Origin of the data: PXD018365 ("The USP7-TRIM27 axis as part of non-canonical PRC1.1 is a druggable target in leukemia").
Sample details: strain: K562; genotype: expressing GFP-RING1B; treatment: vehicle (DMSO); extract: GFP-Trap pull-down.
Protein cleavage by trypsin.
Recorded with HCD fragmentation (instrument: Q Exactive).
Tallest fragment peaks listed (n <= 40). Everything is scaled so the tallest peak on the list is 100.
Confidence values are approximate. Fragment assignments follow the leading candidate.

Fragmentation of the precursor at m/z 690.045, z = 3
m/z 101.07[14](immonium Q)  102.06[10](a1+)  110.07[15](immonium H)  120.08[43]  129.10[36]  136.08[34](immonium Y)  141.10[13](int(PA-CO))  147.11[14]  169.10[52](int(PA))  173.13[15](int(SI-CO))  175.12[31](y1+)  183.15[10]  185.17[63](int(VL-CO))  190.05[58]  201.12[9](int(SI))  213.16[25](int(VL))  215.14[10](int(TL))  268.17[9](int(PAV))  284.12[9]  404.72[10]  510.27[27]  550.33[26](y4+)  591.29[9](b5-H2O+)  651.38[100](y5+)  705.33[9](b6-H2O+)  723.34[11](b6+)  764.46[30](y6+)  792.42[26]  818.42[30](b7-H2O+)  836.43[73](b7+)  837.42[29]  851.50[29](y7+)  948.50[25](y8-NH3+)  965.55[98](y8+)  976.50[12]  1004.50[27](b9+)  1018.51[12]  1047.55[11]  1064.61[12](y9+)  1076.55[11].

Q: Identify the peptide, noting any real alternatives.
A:
- EQHTLNLPAVNSITYVLR: 99%

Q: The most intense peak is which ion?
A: For m/z 651.38, the assignment is y5+: the last 5 residues (TYVLR), charge 1+.

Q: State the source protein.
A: Polycomb protein SCMH1 (SCMH1, Q96GD3), residues 431 to 448.

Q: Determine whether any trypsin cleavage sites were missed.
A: Zero.

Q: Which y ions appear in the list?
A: y1, y4, y5, y6, y7, y8 and y9.